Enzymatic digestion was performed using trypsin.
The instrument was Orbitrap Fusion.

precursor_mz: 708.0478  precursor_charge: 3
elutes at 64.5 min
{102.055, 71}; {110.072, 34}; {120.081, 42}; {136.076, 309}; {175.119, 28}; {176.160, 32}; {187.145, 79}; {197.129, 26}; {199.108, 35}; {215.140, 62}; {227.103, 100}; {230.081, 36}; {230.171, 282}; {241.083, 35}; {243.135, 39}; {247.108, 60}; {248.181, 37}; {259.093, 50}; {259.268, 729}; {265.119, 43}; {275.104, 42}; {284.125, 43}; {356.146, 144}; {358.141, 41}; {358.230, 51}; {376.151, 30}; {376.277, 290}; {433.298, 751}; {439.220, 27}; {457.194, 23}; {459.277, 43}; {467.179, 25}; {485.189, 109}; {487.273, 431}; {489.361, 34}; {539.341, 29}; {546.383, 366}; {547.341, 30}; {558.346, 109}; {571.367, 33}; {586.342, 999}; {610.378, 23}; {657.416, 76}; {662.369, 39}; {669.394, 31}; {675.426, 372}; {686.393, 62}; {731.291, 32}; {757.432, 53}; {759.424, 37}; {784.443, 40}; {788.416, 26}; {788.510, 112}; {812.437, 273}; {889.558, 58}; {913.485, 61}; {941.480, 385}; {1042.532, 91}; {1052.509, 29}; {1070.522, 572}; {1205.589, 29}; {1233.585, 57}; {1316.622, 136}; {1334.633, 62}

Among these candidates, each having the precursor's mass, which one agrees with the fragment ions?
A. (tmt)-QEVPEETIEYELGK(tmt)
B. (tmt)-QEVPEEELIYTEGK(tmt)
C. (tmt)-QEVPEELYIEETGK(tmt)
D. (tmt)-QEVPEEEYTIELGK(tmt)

Candidate D, (tmt)-QEVPEEEYTIELGK(tmt).

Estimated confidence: 99%
What each peak is: y1 376.28 | y2 433.30 | y3 546.38 | y4 675.43 | y5 788.51 | y6 889.56 | b1 358.23 | b2 487.27 | b3 586.34 | b5 812.44 | b6 941.48 | b7 1070.52 | b8 1233.59 | b9 1334.63 | y4-H2O 657.42 | b7-H2O 1052.51 | b9-H2O 1316.62 | a2 459.28 | a3 558.35 | a5 784.44 | a6 913.49 | a7 1042.53 | a8 1205.59 | int TI-CO 187.15 | int VP 197.13 | int PE-CO 199.11 | int TI 215.14 | int PE 227.10 | int EE-H2O 241.08 | int IE 243.14 | int YT-H2O 247.11 | int EE 259.09 | int YT 265.12 | int PEE 356.15 | int PEEE 485.19 | imm. E 102.06 | imm. Y 136.08 | whole tag 230.17